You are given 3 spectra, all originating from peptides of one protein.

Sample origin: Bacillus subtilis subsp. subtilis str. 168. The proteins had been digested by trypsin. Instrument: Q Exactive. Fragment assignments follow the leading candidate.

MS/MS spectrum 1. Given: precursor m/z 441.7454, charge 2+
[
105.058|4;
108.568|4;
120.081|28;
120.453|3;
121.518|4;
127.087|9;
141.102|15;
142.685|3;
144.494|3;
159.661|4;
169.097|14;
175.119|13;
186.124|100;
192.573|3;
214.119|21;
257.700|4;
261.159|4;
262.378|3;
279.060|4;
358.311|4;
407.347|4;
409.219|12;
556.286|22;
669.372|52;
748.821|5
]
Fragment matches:
- 175.12: y1
- 409.22: y3
- 556.29: y4
- 669.37: y5
- 214.12: b2
- 186.12: a2
- 261.16: int(LF)
- 120.08: immonium F
Potential peptides:
#1 NVLFFSR (probable)

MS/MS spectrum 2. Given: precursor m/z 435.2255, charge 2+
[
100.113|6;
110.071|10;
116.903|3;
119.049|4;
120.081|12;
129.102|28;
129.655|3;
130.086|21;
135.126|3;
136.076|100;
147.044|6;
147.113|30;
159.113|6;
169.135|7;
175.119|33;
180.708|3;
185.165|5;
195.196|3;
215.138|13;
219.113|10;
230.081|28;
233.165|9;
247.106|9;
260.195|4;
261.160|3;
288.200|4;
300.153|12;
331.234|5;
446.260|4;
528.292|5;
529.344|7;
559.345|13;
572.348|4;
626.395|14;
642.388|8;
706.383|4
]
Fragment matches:
- 147.11: y1
- 260.20: y2
- 331.23: y3
- 446.26: y4
- 559.35: y5
- 706.38: y6
- 129.10: y1-H2O
- 130.09: y1-NH3
- 247.11: b2-CH4SO
- 300.15: int(LDA)
- 136.08: immonium Y
Potential peptides:
#1 YM[+15.9949]LDALK (secure)

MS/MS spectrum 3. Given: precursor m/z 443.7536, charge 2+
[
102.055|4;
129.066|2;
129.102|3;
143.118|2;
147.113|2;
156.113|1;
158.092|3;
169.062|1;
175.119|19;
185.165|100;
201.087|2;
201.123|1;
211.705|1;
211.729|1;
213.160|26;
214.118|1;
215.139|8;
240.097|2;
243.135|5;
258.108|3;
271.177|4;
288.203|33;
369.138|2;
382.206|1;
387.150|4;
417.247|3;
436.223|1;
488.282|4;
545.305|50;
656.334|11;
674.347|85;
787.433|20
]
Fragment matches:
- 175.12: y1
- 288.20: y2
- 417.25: y3
- 488.28: y4
- 545.31: y5
- 674.35: y6
- 787.43: y7
- 213.16: b2
- 158.09: y1-NH3
- 271.18: y2-NH3
- 656.33: y6-H2O
- 185.17: a2
- 129.07: int(GA)
- 201.09: int(AE)
- 215.14: int(LE-CO)
- 240.10: int(EGA-H2O)
- 243.14: int(LE)
- 258.11: int(EGA)
- 387.15: int(EGAE)
- 102.06: immonium E
Potential peptides:
#1 VLEGAEIR (secure)

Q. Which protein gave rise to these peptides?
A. Beta sliding clamp (dnaN, P05649).

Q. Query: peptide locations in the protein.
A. NVLFFSR (237-243), YMLDALK (334-340), VLEGAEIR (341-348).

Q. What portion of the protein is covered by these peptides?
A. 22 of 378 residues, which is 6%.